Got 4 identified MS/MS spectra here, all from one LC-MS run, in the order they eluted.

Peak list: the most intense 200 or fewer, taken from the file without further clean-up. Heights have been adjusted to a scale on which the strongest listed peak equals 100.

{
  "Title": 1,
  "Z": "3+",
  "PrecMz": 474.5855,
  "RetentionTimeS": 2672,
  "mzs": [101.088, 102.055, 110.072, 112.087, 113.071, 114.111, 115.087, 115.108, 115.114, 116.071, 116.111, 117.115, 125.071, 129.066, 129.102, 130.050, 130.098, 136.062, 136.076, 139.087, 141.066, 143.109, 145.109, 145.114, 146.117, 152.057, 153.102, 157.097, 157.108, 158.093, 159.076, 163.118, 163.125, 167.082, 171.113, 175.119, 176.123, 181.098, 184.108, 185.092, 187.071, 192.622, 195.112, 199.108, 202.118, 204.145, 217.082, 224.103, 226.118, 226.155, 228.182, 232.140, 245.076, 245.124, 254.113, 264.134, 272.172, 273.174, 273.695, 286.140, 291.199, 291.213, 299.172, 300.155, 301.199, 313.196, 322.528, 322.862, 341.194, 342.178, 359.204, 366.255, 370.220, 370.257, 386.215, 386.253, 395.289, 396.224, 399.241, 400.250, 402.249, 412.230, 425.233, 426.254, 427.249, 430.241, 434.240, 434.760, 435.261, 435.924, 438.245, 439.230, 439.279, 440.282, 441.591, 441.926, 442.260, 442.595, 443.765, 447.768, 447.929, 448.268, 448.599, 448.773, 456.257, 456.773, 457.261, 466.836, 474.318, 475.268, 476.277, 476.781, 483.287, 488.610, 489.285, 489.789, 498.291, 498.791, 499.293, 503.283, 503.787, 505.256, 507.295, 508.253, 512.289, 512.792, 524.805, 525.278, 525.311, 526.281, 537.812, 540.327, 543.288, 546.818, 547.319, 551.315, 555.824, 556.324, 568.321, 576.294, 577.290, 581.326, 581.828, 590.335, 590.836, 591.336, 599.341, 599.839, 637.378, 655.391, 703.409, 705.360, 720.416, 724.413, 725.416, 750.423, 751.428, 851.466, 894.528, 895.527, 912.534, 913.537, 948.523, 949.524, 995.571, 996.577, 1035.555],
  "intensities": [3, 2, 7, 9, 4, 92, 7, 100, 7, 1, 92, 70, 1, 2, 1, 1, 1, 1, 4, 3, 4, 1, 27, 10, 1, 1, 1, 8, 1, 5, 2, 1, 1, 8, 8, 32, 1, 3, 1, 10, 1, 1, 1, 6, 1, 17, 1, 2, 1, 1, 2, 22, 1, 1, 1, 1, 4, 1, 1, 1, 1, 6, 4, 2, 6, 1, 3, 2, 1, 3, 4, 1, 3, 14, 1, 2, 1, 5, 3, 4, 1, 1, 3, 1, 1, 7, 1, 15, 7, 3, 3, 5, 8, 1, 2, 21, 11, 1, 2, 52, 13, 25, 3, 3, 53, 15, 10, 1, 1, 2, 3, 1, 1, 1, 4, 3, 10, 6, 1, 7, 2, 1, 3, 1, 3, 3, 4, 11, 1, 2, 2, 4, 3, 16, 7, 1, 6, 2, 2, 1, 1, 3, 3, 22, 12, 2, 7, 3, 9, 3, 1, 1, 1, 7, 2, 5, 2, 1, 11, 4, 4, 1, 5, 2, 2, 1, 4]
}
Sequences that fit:
  [+144.1021]-SPTPK[+144.1021]S[+79.9663]PPSR (99%)
Protein match: Alpha-parvin (Parva, Q9EPC1) | Neutral mass: 1420.735 Da | Order taken from the database: P2-T3, P4-K5, P8-S9
Assignments: 175.12 is y1; 359.20 is y3; 456.26 is y4; 232.14 is b1; 430.24 is b3; 400.25 is b5++; 157.11 is y1-H2O; 158.09 is y1-NH3; 245.12 is y2-NH3; 341.19 is y3-H2O; 342.18 is y3-NH3; 438.25 is y4-H2O; 439.23 is y4-NH3; 525.28 is y5-H3PO4; 399.24 is y6-H3PO4++; 894.53 is y7-H3PO4; 447.77 is y7-H3PO4++; 995.57 is y8-H3PO4; 498.29 is y8-H3PO4++; 546.82 is y9-H3PO4++; 412.23 is b3-H2O; 434.76 is b6-H3PO4++; 483.29 is b7-H3PO4++; 204.15 is a1; 301.20 is a2; 402.25 is a3; 441.93 is p-H3PO4+++; 157.10 is PS-CO internal; 167.08 is PS-H2O internal; 171.11 is PT-CO internal; 181.10 is PT-H2O internal; 185.09 is PS internal; 195.11 is PP internal; 199.11 is PT internal; 370.26 is PK[+144.1021] internal; 112.09 is immonium R-NH3; 145.11 is whole tag; 114.11 is reporter; 115.11 is reporter; 115.11 is reporter; 116.11 is reporter; 117.12 is reporter; 176.12 is y1 M+1; 435.26 is b6-H3PO4++ M+1; 442.26 is p-H3PO4+++ M+1; 442.60 is p-H3PO4+++ M+2; 448.27 is y7-H3PO4++ M+1; 448.77 is y7-H3PO4++ M+2; 457.26 is y4 M+1; 498.79 is y8-H3PO4++ M+1; 499.29 is y8-H3PO4++ M+2; 526.28 is y5-H3PO4 M+1; 547.32 is y9-H3PO4++ M+1; 895.53 is y7-H3PO4 M+1; 996.58 is y8-H3PO4 M+1

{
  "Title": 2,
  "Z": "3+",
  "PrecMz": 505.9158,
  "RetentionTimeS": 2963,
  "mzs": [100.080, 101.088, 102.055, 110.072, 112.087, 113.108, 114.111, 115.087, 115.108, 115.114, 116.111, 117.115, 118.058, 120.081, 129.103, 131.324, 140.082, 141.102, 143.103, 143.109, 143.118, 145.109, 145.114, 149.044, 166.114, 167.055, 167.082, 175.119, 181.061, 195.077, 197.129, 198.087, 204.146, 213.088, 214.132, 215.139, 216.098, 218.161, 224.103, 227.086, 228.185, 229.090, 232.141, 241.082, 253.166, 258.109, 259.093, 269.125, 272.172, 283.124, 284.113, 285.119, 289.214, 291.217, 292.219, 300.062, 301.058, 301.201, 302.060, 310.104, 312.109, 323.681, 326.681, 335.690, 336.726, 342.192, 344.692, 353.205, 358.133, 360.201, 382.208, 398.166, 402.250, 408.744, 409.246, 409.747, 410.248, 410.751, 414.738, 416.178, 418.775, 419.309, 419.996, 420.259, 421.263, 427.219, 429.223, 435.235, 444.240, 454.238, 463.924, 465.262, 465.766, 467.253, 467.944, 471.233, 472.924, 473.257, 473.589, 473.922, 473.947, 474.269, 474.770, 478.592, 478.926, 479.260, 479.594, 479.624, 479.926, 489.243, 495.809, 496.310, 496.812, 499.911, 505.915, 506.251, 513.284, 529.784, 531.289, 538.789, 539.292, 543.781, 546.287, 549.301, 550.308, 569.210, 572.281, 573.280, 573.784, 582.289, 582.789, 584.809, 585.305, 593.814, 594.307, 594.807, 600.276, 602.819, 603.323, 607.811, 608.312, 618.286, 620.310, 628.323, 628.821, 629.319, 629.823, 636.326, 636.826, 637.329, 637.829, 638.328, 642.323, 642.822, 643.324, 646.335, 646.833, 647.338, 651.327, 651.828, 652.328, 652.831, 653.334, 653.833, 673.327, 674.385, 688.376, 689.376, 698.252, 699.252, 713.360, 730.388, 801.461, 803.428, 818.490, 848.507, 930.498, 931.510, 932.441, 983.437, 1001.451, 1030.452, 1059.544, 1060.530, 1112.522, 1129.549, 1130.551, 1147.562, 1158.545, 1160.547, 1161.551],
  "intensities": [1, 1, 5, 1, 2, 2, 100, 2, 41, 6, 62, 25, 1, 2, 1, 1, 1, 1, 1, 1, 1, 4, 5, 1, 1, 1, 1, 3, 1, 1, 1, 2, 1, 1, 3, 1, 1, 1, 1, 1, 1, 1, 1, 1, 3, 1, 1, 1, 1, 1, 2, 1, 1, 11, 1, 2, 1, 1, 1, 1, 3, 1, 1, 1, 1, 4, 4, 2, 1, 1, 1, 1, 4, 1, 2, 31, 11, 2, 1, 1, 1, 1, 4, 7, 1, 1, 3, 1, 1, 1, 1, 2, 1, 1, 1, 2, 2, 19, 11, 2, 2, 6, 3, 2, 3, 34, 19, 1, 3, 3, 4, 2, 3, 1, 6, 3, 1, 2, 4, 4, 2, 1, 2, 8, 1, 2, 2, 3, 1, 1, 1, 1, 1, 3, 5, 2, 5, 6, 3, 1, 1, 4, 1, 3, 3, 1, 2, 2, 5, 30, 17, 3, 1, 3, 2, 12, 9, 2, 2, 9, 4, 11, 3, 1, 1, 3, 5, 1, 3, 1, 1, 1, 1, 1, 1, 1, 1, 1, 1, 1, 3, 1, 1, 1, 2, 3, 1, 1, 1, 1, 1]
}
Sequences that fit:
  [+144.1021]-S[+79.9663]QEELREEK[+144.1021] (99%)
Protein match: Afadin (Afdn, Q9QZQ1) | Neutral mass: 1514.726 Da | Order taken from the database: none
Assignments: 291.22 is y1; 420.26 is y2; 549.30 is y3; 353.21 is y4++; 818.49 is y5; 409.75 is y5++; 474.27 is y6++; 538.79 is y7++; 602.82 is y8++; 312.11 is b1; 569.21 is b3; 698.25 is b4; 402.25 is y2-H2O; 531.29 is y3-H2O; 688.38 is y4-NH3; 344.69 is y4-NH3++; 801.46 is y5-NH3; 930.50 is y6-NH3; 465.26 is y6-H2O++; 1059.54 is y7-NH3; 529.78 is y7-H2O++; 593.81 is y8-H2O++; 594.31 is y8-NH3++; 342.19 is b2-H3PO4; 471.23 is b3-H3PO4; 600.28 is b4-H3PO4; 713.36 is b5-H3PO4; 435.24 is b6-H3PO4++; 284.11 is a1; 473.26 is p-H3PO4+++; 499.91 is p-H2O+++; 505.92 is p+++; 102.06 is immonium E; 112.09 is immonium R-NH3; 145.11 is whole tag; 114.11 is reporter; 115.11 is reporter; 115.11 is reporter; 116.11 is reporter; 117.12 is reporter; 285.12 is a1 M+1; 292.22 is y1 M+1; 410.25 is y5++ M+1; 410.75 is y5++ M+2; 421.26 is y2 M+1; 465.77 is y6-H2O++ M+1; 473.59 is p-H3PO4+++ M+1; 473.92 is p-H3PO4+++ M+2; 474.77 is y6++ M+1; 506.25 is p+++ M+1; 539.29 is y7++ M+1; 550.31 is y3 M+1; 594.81 is y8-NH3++ M+1; 603.32 is y8++ M+1; 689.38 is y4-NH3 M+1; 699.25 is b4 M+1; 931.51 is y6-NH3 M+1

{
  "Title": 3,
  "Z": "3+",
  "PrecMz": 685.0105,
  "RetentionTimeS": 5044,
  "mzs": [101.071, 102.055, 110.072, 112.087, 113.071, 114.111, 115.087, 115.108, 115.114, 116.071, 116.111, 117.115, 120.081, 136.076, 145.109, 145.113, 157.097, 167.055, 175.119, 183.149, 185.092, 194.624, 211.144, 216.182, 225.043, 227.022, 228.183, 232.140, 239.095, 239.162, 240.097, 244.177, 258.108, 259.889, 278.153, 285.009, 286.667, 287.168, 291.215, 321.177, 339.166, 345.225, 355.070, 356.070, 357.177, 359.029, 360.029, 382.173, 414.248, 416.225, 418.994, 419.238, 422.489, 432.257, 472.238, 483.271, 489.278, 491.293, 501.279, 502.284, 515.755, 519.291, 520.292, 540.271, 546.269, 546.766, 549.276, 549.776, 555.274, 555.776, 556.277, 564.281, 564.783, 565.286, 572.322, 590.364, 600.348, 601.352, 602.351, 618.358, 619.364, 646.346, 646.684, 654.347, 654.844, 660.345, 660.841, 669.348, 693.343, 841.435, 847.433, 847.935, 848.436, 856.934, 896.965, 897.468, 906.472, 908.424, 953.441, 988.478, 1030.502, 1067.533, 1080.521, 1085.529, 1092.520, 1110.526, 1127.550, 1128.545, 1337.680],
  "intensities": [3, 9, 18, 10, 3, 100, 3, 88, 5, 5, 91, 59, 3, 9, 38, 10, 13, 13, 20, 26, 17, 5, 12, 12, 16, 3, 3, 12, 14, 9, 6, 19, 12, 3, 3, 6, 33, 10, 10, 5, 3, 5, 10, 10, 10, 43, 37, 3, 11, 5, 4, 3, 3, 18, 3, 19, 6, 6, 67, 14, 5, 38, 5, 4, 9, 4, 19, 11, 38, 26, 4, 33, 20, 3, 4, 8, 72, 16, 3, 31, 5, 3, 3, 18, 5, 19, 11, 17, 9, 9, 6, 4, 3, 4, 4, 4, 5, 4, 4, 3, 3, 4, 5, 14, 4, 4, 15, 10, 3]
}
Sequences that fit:
  [+144.1021]-VTSSVPLPSGGTSS[+79.9663]PSRGR (90%)
Protein match: Sorting nexin-17 (Snx17, Q8BVL3) | Neutral mass: 2052.010 Da | Order taken from the database: P6-S14, P15-S16
Assignments: 175.12 is y1; 232.14 is y2; 194.62 is y3++; 572.32 is y5; 286.67 is y5++; 244.18 is b1; 345.23 is b2; 432.26 is b3; 519.29 is b4; 618.36 is b5; 278.15 is y5-NH3++; 321.18 is y6-H3PO4++; 472.24 is y10-H3PO4++; 1030.50 is y11-H3PO4; 515.76 is y11-H3PO4++; 1127.55 is y12-H3PO4; 564.28 is y12-H3PO4++; 1337.68 is y14-H3PO4; 669.35 is y14-H3PO4++; 414.25 is b3-H2O; 501.28 is b4-H2O; 600.35 is b5-H2O; 216.18 is a1; 491.29 is a4; 590.36 is a5; 157.10 is PS-CO internal; 183.15 is PL-CO internal; 185.09 is PS internal; 211.14 is PL internal; 112.09 is immonium R-NH3; 145.11 is whole tag; 114.11 is reporter; 115.11 is reporter; 115.11 is reporter; 116.11 is reporter; 117.12 is reporter; 287.17 is y5++ M+1; 502.28 is b4-H2O M+1; 520.29 is b4 M+1; 564.78 is y12-H3PO4++ M+1; 565.29 is y12-H3PO4++ M+2; 601.35 is b5-H2O M+1; 602.35 is b5-H2O M+2; 619.36 is b5 M+1; 1128.55 is y12-H3PO4 M+1

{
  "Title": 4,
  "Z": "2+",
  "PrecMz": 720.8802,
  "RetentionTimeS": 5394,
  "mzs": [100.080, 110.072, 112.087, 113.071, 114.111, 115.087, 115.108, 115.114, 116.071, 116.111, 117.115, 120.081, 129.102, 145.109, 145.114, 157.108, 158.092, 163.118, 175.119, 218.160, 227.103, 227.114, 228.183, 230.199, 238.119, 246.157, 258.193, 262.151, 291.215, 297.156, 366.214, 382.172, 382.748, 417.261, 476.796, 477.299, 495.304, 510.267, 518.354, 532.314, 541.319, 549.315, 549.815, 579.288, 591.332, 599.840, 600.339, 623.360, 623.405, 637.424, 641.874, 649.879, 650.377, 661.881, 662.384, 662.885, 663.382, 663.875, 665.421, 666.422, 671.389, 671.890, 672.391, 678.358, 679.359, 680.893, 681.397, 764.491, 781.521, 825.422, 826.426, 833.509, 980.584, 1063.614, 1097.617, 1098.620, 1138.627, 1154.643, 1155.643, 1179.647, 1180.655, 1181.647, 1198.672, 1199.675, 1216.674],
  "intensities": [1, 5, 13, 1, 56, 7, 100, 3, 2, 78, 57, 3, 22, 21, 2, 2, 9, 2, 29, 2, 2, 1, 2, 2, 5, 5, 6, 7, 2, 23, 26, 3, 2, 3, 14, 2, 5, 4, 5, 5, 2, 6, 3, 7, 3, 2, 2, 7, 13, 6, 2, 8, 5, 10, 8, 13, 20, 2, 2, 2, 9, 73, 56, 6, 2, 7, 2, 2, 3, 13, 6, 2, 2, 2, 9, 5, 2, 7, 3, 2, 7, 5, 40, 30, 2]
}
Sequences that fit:
  [+144.1021]-TK[+144.1021]FVS[+79.9663]FTSR (99%)
Protein match: Ephexin-1 (Ngef, Q8CHT1) | Neutral mass: 1439.746 Da | Order taken from the database: F6-T7
Assignments: 175.12 is y1; 262.15 is y2; 510.27 is y4; 246.16 is b1; 518.35 is b2; 665.42 is b3; 764.49 is b4; 382.75 is b4++; 157.11 is y1-H2O; 158.09 is y1-NH3; 579.29 is y5-H3PO4; 678.36 is y6-H3PO4; 825.42 is y7-H3PO4; 1097.62 is y8-H3PO4; 549.32 is y8-H3PO4++; 833.51 is b5-H3PO4; 417.26 is b5-H3PO4++; 980.58 is b6-H3PO4; 541.32 is b7-H3PO4++; 218.16 is a1; 637.42 is a3; 671.89 is p-H3PO4++; 112.09 is immonium R-NH3; 120.08 is immonium F; 145.11 is whole tag; 114.11 is reporter; 115.11 is reporter; 115.11 is reporter; 116.11 is reporter; 117.12 is reporter; 549.82 is y8-H3PO4++ M+1; 666.42 is b3 M+1; 672.39 is p-H3PO4++ M+1; 679.36 is y6-H3PO4 M+1; 826.43 is y7-H3PO4 M+1; 1098.62 is y8-H3PO4 M+1

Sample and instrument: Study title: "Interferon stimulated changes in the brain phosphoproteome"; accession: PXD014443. The sample comes from Mus musculus. The sample: material: primary astrocytes; extract: singly phosphorylated peptides; fraction: 2. Digestion: trypsin. MS/MS acquired on Q Exactive.